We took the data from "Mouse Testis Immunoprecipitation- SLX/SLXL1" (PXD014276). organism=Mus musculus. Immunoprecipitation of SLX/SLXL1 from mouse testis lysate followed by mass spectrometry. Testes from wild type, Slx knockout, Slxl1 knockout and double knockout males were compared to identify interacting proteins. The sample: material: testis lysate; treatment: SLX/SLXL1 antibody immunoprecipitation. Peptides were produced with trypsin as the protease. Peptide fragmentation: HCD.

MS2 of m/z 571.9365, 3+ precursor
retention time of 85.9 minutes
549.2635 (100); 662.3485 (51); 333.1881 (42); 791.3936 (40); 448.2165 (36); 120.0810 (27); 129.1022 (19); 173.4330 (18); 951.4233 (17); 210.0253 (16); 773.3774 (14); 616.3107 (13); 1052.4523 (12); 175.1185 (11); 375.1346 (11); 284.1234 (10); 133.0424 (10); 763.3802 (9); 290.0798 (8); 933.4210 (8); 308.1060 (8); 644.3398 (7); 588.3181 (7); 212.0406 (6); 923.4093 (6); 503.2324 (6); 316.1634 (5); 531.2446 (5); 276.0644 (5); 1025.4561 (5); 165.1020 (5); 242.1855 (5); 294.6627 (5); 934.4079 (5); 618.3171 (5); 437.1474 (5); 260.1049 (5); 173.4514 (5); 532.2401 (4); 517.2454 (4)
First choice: IKDC(cam)VFC(cam)ELTDSAR
How sure: 98%
Mods: carbamidomethylation on C4 and carbamidomethylation on C7
Precursor error: +0.9 ppm
Explained intensity: 83%
Backbone bonds with an ion: 10 of 13
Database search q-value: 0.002
Neutral mass: 1712.788 Da
Specificity: one end was not made by the enzyme
Peak identities:
175.1185	y1 +R
333.1881	y3 +SA
448.2165	y4 +D
549.2635	y5 +T
662.3485	y6 +L
791.3936	y7 +E
951.4233	y8 +C(cam)
242.1855	b2 +IK
517.2454	b4 +DC(cam)
616.3107	b5 +V
763.3802	b6 +F
923.4093	b7 +C(cam)
1052.4523	b8 +E
316.1634	y3-NH3
531.2446	y5-H2O
532.2401	y5-NH3
644.3398	y6-H2O
773.3774	y7-H2O
933.4210	y8-H2O
934.4079	y8-NH3
588.3181	a5
260.1049	int C(cam)V
276.0644	int DC(cam)
290.0798	int C(cam)E
308.1060	int FC(cam)
375.1346	int DC(cam)V
437.1474	int FC(cam)E
120.0810	imm F
133.0424	imm C(cam)